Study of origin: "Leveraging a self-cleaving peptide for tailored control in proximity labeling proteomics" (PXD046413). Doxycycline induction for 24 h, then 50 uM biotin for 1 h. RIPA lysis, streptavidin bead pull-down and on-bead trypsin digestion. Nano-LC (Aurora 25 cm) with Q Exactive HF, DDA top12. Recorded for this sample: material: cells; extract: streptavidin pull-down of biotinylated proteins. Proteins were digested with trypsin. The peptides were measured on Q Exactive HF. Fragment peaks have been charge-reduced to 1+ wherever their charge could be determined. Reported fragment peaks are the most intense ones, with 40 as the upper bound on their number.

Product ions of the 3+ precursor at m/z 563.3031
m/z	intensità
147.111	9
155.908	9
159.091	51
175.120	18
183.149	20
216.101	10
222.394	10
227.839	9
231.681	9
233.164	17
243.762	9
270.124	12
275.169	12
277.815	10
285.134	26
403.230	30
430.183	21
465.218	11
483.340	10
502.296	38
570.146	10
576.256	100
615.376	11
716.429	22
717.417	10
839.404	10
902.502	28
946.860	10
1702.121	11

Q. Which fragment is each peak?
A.
* 147.111 = y1
* 275.169 = y3
* 403.230 = y5
* 502.296 = y6
* 615.376 = y7
* 716.429 = y8
* 902.502 = y9
* 285.134 = b2
* 576.256 = b4
* 430.183 = b3-H2O
* 159.091 = W immonium

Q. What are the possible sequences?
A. HFYQPIWTLVGAGAK (confident)

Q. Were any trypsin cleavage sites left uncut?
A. No, none.

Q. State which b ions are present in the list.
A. b2 and b4.

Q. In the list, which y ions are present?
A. y1, y3, y5, y6, y7, y8 and y9.

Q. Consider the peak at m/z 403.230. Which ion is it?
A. It is y5 at m/z 403.230: the last 5 residues (GAGAK), charge 1+.